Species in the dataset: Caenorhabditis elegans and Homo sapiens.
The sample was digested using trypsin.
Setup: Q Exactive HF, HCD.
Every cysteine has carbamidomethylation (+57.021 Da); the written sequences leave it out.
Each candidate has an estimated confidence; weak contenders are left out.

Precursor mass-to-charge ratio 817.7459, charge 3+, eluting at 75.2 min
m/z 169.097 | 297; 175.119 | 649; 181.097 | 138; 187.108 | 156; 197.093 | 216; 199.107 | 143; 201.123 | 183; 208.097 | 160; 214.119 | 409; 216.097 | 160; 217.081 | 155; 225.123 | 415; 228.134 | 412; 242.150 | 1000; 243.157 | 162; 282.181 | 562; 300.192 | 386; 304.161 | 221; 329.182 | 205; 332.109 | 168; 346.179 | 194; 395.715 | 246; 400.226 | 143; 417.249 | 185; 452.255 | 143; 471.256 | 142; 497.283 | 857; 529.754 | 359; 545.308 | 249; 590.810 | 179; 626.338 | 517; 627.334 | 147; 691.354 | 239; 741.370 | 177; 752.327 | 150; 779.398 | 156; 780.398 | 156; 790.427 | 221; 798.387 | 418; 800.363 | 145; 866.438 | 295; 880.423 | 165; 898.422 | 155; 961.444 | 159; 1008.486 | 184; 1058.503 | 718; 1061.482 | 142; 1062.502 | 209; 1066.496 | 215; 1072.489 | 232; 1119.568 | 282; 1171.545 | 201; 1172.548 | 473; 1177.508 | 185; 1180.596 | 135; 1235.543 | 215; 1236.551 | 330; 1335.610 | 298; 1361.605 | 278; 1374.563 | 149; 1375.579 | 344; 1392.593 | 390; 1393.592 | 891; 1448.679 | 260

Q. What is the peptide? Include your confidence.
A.
#1 VNPTVQQHVIYNPYGDHQSVR, 0.99

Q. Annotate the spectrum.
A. 175.119 (y1) | 626.338 (y5) | 741.370 (y6) | 798.387 (y7) | 961.444 (y8) | 1058.503 (y9) | 529.754 (y9(2+)) | 1172.548 (y10) | 1335.610 (y11) | 1119.568 (y19(2+)) | 214.119 (b2) | 898.422 (y15-NH3(2+)) | 197.093 (b2-NH3) | 329.182 (TVQ internal) | 691.354 (PTVQQH internal)
Probable second peptide in the scan: VSLVYGQM(+15.99)NEPPGAR, 2+, precursor 817.41. Ions: 187.108 (b2) | 300.192 (b3) | 497.283 (y5) | 1008.486 (b9) | 1072.489 (y10) | 1235.543 (y11)